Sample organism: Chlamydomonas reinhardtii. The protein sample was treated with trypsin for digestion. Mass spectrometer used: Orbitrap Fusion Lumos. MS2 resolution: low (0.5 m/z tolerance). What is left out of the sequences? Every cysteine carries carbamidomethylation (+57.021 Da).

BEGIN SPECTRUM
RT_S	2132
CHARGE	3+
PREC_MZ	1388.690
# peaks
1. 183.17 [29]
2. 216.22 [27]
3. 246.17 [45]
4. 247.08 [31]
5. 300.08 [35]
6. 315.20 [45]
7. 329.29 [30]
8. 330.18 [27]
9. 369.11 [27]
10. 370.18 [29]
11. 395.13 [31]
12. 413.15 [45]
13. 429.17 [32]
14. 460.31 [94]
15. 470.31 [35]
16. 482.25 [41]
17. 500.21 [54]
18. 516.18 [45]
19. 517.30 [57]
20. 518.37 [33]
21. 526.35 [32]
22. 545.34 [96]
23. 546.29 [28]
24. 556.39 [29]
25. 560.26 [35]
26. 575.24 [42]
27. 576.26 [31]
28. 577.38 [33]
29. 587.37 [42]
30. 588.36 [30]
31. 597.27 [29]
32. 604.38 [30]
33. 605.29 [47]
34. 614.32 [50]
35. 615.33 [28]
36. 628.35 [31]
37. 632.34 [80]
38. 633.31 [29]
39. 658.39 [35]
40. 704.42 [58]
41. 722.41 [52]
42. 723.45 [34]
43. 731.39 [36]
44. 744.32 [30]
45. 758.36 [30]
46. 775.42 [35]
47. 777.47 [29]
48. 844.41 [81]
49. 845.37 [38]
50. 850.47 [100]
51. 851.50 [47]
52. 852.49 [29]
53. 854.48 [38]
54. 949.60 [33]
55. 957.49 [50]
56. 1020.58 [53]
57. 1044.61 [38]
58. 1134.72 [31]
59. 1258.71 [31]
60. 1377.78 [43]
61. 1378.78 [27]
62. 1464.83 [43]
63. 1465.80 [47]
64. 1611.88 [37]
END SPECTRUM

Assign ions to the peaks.
183.17 b2-17; 246.17 y2; 315.20 b3; 429.17 b4-17; 460.31 y4; 545.34 b5; 546.29 b5+i; 575.24 y5; 614.32 b6-18; 632.34 b6; 633.31 b6+i; 722.41 y6; 844.41 b8; 845.37 b8+i; 850.47 y7; 851.50 y7+i; 949.60 y8; 957.49 b9; 1020.58 y9; 1044.61 b10; 1134.72 y10; 1258.71 b12; 1377.78 y13; 1378.78 y13+i; 1464.83 y14; 1465.80 y14+i; 1611.88 y15

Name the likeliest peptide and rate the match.
KADMVSPDLSLTNLESTFTNLM[+15.9949]QFSGGENAVKFDTIVK (confident)

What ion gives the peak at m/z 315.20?
The annotation at m/z 315.20 is b3, which stands for the first 3 residues (KAD), charge 1+.

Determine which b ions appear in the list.
b3, b5, b6, b8, b9, b10 and b12.